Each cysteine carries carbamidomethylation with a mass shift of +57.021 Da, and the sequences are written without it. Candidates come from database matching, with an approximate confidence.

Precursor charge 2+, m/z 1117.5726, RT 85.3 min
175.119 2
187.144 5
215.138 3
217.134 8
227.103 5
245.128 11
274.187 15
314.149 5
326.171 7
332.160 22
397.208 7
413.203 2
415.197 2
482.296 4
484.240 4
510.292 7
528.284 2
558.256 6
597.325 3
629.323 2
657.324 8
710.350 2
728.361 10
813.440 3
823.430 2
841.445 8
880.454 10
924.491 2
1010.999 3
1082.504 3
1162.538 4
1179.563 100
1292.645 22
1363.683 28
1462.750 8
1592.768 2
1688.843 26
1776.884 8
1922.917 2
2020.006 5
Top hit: TIPFSPEVALPSDTYLNDVR
How sure: very high, 99%
PTMs: none | Chemical formula: C101H156N24O33 | Error: +1.8 ppm | Matched intensity: 85% | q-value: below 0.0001 | Protein match: Major royal jelly protein (SMACR_08521, A0A8S8ZCS8) | Residues: 194-213 | Species: Sordaria macrospora | Neutral mass: 2233.131 Da
Peaks accounted for: 175.119 (y1), 274.187 (y2), 880.454 (y7), 1082.504 (y9), 1179.563 (y10), 1292.645 (y11), 1363.683 (y12), 1462.750 (y13), 1688.843 (y15), 2020.006 (y18), 215.138 (b2), 1162.538 (y10-NH3), 528.284 (b5-H2O), 187.144 (a2), 217.134 (PF-CO internal), 227.103 (PE internal), 245.128 (PF internal), 314.149 (PFS-H2O internal), 326.171 (PEV internal), 332.160 (PFS internal), 397.208 (PEVA internal), 413.203 (SPEV internal), 510.292 (PEVAL internal), 558.256 (PFSPE internal), 657.324 (PFSPEV internal)

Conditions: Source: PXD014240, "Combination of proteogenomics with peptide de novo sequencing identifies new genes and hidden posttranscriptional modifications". Sampled organism(s): Sordaria macrospora. Sample conditions: strain: R19027 (wild type); genotype: wild type; genome: PRJNA391581; material: mycelium; time: 7 days; medium: BMM liquid medium; method: trypsin digestion, pH 8. Peptides were generated by digestion with trypsin.